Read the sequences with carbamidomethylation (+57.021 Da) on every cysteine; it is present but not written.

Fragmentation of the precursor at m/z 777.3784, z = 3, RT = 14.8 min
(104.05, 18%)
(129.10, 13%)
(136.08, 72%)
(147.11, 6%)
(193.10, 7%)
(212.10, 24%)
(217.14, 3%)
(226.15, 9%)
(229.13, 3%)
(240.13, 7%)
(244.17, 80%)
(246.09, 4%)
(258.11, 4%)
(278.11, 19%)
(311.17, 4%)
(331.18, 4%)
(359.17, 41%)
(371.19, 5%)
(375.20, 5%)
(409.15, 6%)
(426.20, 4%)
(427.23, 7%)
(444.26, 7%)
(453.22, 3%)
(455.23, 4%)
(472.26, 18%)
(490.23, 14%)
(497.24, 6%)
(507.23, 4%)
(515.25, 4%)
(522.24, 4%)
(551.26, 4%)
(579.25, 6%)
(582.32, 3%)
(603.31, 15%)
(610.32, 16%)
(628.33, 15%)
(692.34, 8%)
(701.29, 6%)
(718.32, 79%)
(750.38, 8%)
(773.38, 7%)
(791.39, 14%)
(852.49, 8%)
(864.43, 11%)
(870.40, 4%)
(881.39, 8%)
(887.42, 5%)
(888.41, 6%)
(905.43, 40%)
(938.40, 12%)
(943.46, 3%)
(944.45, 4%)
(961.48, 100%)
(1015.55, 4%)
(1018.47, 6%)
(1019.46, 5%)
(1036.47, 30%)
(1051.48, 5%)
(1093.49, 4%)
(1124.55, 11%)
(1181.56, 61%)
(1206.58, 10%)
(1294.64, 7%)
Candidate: EKADAIYNMIGYPNFIMDPK (prob. 99%)
Elemental formula: C106H160N24O31S2
Precursor error: +0.5 ppm
Matched intensity: 89%
Cleavages seen: 14 of 19
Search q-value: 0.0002
Order not shown by the fragments: E1-A5, M17-D18
Matched peaks: M immonium at 104.05 | y1-H2O at 129.10 | Y immonium at 136.08 | y1 at 147.11 | int(PN) at 212.10 | y2-H2O at 226.15 | b2-H2O at 240.13 | y2 at 244.17 | int(NM) at 246.09 | int(ADA) at 258.11 | int(YN) at 278.11 | b3-H2O at 311.17 | int(PNF) at 359.17 | int(ADAI) at 371.19 | int(NFI) at 375.20 | int(YNM) at 409.15 | b4-H2O at 426.20 | b8++ at 453.22 | int(PNFI) at 472.26 | y4 at 490.23 | b5-H2O at 497.24 | int(FIMD) at 507.23 | b5 at 515.25 | int(IYNM) at 522.24 | y5 at 603.31 | b6-H2O at 610.32 | b6 at 628.33 | int(PNFIMD) at 718.32 | y6 at 750.38 | b7-H2O at 773.38 | b7 at 791.39 | y7 at 864.43 | b8-H2O at 887.42 | b8-NH3 at 888.41 | b8 at 905.43 | y8-H2O at 943.46 | y8-NH3 at 944.45 | y8 at 961.48 | b9-H2O at 1018.47 | b9-NH3 at 1019.46 | b9 at 1036.47 | y9 at 1124.55 | y10 at 1181.56 | b11 at 1206.58 | y11 at 1294.64

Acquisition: Peptides were generated by digestion with trypsin. MS used: Orbitrap Fusion Lumos.